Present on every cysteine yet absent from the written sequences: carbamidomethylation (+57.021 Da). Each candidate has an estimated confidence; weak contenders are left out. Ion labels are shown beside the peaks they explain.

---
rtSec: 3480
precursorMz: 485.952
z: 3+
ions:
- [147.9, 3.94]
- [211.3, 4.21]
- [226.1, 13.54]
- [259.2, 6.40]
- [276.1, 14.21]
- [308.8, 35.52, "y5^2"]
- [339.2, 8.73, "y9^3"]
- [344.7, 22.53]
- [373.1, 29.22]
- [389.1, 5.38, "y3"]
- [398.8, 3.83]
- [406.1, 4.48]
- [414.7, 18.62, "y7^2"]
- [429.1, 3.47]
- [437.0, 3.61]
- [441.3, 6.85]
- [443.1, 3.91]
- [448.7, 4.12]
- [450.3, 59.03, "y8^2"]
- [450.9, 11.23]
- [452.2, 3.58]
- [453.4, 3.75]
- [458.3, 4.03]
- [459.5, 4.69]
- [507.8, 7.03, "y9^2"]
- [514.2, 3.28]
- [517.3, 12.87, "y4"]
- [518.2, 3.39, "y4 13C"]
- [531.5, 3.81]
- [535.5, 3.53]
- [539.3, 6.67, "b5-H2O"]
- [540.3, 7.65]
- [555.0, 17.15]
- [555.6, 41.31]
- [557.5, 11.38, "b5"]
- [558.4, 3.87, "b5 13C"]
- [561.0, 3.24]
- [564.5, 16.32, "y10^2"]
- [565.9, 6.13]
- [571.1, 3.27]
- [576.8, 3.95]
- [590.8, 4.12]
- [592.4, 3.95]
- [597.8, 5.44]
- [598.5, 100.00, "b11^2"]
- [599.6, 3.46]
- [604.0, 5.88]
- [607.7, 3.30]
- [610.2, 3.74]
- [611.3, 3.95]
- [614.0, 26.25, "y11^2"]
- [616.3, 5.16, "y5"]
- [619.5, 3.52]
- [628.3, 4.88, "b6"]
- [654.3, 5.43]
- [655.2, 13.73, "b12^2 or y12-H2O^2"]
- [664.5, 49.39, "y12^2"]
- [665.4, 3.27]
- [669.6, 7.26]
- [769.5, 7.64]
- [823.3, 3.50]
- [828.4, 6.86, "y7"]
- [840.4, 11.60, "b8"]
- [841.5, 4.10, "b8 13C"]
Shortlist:
* KTVLDAPDVKKIE	99%
Mods: none; Elemental formula: C65H114N16O21; Bond coverage: 10 of 12; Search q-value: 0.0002; Residues the ladder does not order: P7-D8, I12-E13

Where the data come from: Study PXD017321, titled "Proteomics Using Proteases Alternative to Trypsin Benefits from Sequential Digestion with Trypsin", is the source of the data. The analysed material came from Schizosaccharomyces pombe OY26. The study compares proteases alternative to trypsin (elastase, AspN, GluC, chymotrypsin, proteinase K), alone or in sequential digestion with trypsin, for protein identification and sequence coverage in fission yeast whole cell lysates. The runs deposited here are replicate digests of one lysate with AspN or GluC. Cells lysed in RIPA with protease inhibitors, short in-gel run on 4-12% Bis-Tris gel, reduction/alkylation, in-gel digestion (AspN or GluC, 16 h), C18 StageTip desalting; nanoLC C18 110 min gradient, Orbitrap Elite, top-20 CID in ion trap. Sample conditions: strain: oy26; material: whole cell lysate; extract: in-gel digest with GluC. Digestion of the proteins employed Glu-C. The peptide ions were fragmented by CID; the mass spectrometer was LTQ Orbitrap Elite. Low-resolution MS/MS; allow 0.5 m/z on fragment masses.